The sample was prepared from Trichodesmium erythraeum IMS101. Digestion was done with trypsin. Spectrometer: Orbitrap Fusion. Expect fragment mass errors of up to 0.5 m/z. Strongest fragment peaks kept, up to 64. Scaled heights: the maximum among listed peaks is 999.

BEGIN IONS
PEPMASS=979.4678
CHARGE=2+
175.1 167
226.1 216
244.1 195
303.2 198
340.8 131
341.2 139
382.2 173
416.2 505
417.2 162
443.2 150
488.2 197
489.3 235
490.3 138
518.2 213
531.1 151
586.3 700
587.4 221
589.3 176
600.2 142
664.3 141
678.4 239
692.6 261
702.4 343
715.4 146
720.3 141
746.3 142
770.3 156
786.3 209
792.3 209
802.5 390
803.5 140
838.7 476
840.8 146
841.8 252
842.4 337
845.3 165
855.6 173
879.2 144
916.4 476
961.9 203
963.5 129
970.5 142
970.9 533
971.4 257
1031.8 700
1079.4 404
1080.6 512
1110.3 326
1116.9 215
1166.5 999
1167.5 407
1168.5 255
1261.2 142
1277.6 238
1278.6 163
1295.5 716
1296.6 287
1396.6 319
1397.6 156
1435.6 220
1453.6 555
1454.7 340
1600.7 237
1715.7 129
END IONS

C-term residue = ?
R (arginine).

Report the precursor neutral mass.
The neutral mass is 1956.921 Da, from (m/z − 1.00728) × 2.

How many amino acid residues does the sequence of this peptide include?
17 amino acid residues.

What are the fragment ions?
175.1 y1 +R, 303.2 y2 +Q, 416.2 y3 +I, 586.3 y5 +GL, 715.4 y6 +E, 802.5 y7 +S, 916.4 y8 +N, 1079.4 y9 +Y, 1166.5 y10 +S, 1295.5 y11 +E, 1396.6 y12 +T, 1453.6 y13 +G, 1600.7 y14 +F, 244.1 b2 +KD, 792.3 b7, 879.2 b8 +S, 1277.6 y11-H2O, 1435.6 y13-H2O, 226.1 b2-H2O, 341.2 b3-NH3, 488.2 b4-NH3, 970.9 precursor-H2O²⁺, 971.4 precursor-NH3²⁺, 417.2 y3 13C, 587.4 y5 13C, 803.5 y7 13C, 1167.5 y10 13C, 1278.6 y11-H2O 13C, 1296.6 y11 13C, 1397.6 y12 13C, 1454.7 y13 13C

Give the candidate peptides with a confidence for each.
KDNFGTESYNSEGLIQR, 0.99